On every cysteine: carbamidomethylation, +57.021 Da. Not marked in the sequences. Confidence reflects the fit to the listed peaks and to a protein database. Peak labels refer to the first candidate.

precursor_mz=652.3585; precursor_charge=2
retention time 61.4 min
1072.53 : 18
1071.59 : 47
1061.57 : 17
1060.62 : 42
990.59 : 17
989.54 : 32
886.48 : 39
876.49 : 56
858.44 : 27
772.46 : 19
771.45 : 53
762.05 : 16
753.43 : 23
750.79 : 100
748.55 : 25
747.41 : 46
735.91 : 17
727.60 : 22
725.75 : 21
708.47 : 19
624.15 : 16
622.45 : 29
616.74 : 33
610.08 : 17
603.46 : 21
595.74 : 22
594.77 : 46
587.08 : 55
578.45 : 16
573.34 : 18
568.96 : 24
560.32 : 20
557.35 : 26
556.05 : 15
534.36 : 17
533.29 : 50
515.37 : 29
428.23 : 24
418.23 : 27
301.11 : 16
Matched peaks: {"418.23": "y4", "533.29": "y5", "747.41": "y7", "876.49": "y8", "989.54": "y9", "1060.62": "y10", "594.77": "y11 2+", "428.23": "b4", "557.35": "b5", "771.45": "b7", "886.48": "b8", "1071.59": "b10", "587.08": "b11 2+", "515.37": "y5-H2O", "753.43": "b7-H2O", "858.44": "y8-H2O or a8", "534.36": "y5 M+1", "748.55": "y7 M+1", "772.46": "b7 M+1", "990.59": "y9 M+1", "1061.57": "y10 M+1", "1072.53": "b10 M+1"}
Assignment: DKAIETLN[+0.9840]GKTL [near certain]
Chemical formula: C56H98N14O21; Calculated mass: 1302.7031 Da; Error: -0.5 ppm; Source protein: Single-stranded TG1-3 DNA-binding protein (tcg1, Q9HEQ9); Location: 104-115; Protein's organism: Schizosaccharomyces pombe; Order not fixed by the main ion series: T6-L7, G9-K10

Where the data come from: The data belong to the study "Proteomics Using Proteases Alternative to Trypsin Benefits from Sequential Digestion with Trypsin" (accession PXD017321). The sample comes from Schizosaccharomyces pombe OY26. MS instrument: LTQ Orbitrap Elite | fragmentation: CID. Expect fragment mass errors of up to 0.5 m/z.